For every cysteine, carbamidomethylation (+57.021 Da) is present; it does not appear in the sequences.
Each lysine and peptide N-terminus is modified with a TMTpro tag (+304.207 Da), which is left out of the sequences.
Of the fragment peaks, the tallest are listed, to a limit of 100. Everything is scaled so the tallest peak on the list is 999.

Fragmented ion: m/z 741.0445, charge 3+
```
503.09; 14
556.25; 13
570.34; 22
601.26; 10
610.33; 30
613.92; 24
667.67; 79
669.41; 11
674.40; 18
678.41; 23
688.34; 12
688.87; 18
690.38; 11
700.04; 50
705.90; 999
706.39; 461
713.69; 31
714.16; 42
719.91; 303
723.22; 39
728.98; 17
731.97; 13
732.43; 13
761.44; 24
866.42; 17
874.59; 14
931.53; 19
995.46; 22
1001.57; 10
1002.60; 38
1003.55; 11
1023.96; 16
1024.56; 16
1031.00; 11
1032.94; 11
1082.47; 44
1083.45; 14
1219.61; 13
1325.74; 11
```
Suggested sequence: TGLNAIGAHSETSAM(+15.99)IGDR
ID confidence: 0.99
PTMs: oxidation on M15; Elemental formula: C85[13C]7H154N26[15N]2O33S; Calculated mass: 2220.1129 Da; Precursor error: -0.6 ppm; Matched intensity: 21%; Cleavages seen: 4 of 18; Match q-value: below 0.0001; From protein: Putative NagD-like phosphatase, Actinobacterial subfamily (KY5_2994c, A0A291Q8Q6); Species: Streptomyces formicae
Peak annotations: 719.91 -> b12-18^2, 1082.47 -> y10, 1002.60 -> b8, 610.33 -> y11^2, 761.44 -> b5, 613.92 -> b10^2, 570.34 -> b9^2, 995.46 -> y9, 1083.45 -> y10+i, 1003.55 -> b8+i

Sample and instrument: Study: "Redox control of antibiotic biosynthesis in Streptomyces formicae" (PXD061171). Organism: Streptomyces formicae. The sample: material: whole-cell biomass; medium: SFM agar; time: 5 days growth. Protease: trypsin. Acquired on Orbitrap Eclipse with CID. Fragment m/z values are accurate only to about 0.5.